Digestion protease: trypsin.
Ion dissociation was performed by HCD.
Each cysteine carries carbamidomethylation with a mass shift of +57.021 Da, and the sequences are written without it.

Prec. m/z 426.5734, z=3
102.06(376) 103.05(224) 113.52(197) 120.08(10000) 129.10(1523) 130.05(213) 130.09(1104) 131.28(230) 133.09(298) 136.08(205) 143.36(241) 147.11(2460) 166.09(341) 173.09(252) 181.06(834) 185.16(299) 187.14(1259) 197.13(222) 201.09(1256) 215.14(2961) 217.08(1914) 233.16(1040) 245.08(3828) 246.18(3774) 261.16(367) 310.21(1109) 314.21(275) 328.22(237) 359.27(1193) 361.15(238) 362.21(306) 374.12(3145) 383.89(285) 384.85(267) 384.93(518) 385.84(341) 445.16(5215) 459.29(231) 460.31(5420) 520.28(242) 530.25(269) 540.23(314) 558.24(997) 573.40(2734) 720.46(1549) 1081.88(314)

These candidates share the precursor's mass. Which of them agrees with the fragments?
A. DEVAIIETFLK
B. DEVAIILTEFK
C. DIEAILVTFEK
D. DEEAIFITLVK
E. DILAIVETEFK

Selected: D, DEEAIFITLVK.

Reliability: confident
Marked peaks:
y1 +K 147.11
y2 +V 246.18
y3 +L 359.27
y4 +T 460.31
y5 +I 573.40
y6 +F 720.46
b2 +DE 245.08
b3 +E 374.12
b4 +A 445.16
b5 +I 558.24
y1-H2O 129.10
y1-NH3 130.09
b5-H2O 540.23
a2 217.08
a5 530.25
int(EA-CO) 173.09
int(IT-CO) 187.14
int(IT-H2O) 197.13
int(EA) 201.09
int(IT) 215.14
int(IF-CO) 233.16
int(IF) 261.16
int(TLV) 314.21
int(FIT) 362.21
Imm-E 102.06
Imm-F 120.08